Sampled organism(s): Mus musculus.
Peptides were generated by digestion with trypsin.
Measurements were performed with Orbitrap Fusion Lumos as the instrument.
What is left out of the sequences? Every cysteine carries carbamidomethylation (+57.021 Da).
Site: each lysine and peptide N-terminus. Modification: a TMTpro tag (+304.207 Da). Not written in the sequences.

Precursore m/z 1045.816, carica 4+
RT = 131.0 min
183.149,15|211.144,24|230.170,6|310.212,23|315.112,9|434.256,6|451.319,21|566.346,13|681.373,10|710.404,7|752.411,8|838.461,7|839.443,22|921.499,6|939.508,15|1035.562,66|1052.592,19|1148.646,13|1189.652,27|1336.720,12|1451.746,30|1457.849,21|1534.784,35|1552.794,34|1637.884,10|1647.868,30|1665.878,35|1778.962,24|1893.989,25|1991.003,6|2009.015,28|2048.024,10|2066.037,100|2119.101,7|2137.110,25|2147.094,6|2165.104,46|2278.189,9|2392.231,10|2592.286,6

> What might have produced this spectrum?
EYLQTLHFDTLLDDGVINMSIPIVLPVSADDK
ID confidence: 0.99
Close rivals: none in contention

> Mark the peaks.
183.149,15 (internal IP-CO)|211.144,24 (internal IP)|230.170,6 (?)|310.212,23 (internal PIV)|315.112,9 (?)|434.256,6 (b1)|451.319,21 (y1)|566.346,13 (y2)|681.373,10 (y3)|710.404,7 (b3)|752.411,8 (y4)|838.461,7 (b4)|839.443,22 (y5)|921.499,6 (b5-H2O)|939.508,15 (b5)|1035.562,66 (y7)|1052.592,19 (b6)|1148.646,13 (y8)|1189.652,27 (b7)|1336.720,12 (b8)|1451.746,30 (b9)|1457.849,21 (y11)|1534.784,35 (b10-H2O)|1552.794,34 (b10)|1637.884,10 (a11)|1647.868,30 (b11-H2O)|1665.878,35 (b11)|1778.962,24 (b12)|1893.989,25 (b13)|1991.003,6 (b14-H2O)|2009.015,28 (b14)|2048.024,10 (b15-H2O)|2066.037,100 (b15)|2119.101,7 (?)|2137.110,25 (a16)|2147.094,6 (b16-H2O)|2165.104,46 (b16)|2278.189,9 (b17)|2392.231,10 (b18)|2592.286,6 (b20-H2O)

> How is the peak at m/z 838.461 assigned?
The peak at m/z 838.461 is b4: the first 4 residues (EYLQ), charge 1+.

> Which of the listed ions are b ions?
b1, b3, b4, b5, b6, b7, b8, b9, b10, b11, b12, b13, b14, b15, b16, b17 and b18.